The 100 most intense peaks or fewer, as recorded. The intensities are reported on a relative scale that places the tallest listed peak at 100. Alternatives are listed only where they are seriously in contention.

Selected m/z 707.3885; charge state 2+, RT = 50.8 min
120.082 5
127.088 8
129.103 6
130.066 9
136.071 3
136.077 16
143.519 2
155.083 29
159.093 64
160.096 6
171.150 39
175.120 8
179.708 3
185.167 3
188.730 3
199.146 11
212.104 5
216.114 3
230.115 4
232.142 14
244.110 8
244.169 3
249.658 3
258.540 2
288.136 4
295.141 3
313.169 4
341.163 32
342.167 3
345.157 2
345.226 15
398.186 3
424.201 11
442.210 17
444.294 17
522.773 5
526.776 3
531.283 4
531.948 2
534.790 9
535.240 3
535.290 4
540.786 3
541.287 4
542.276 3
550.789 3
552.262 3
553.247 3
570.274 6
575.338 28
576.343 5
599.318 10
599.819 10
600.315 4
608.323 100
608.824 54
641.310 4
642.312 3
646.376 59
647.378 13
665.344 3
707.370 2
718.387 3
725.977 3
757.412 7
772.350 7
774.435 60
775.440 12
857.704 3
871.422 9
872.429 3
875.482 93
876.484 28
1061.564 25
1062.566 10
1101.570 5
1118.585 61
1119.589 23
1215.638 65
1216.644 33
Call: VVPGWTQAMVIGR, probability 99%
Formula: C64H104N18O16S | Theoretical neutral mass: 1412.7598 Da | Cleavages seen: 11 of 12 | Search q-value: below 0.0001 | Organism: Trichoplusia ni | Measured neutral mass: 1412.762 Da | Order taken from the database: none
Peak assignments:
175.12,y_1+
232.14,y_2+
345.23,y_3+
444.29,y_4+
575.34,y_5+
646.38,y_6+
774.44,y_7+
875.48,y_8+
1061.56,y_9+
531.28,y_9++
1118.59,y_10+
1215.64,y_11+
608.32,y_11++
199.15,b_2+
757.41,y_7-NH3+
522.77,y_9-NH3++
550.79,y_10-H2O++
599.32,y_11-H2O++
171.15,a_2+
127.09,internal-PG-CO
155.08,internal-PG
212.10,internal-TQ-H2O
216.11,internal-GW-CO
230.12,internal-TQ
244.11,internal-GW
288.14,internal-WT
341.16,internal-PGW
345.16,internal-GWT
442.21,internal-PGWT
570.27,internal-PGWTQ
641.31,internal-PGWTQA
159.09,W immonium
160.10,W immonium isotope
342.17,internal-PGW isotope
576.34,y_5+ isotope
599.82,y_11-H2O++ isotope
600.32,y_11-H2O++ 2nd isotope
608.82,y_11++ isotope
647.38,y_6+ isotope
775.44,y_7+ isotope
876.48,y_8+ isotope
1062.57,y_9+ isotope
1119.59,y_10+ isotope
1216.64,y_11+ isotope

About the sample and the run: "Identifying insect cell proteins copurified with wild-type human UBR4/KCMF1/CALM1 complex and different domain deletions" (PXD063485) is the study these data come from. The sample analysed here came from Trichoplusia ni. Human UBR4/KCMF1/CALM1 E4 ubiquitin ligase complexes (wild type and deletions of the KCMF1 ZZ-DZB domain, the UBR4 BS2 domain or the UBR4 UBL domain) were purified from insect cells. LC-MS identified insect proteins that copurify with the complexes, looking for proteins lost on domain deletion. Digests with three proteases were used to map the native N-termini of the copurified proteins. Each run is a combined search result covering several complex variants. Experimental condition: strain: High Five cells; material: purified recombinant human UBR4/KCMF1/CALM1 complex with copurified insect proteins; extract: HisTrap affinity and size-exclusion purification. enzyme=trypsin. Recorded with HCD fragmentation (instrument: Orbitrap Exploris 480).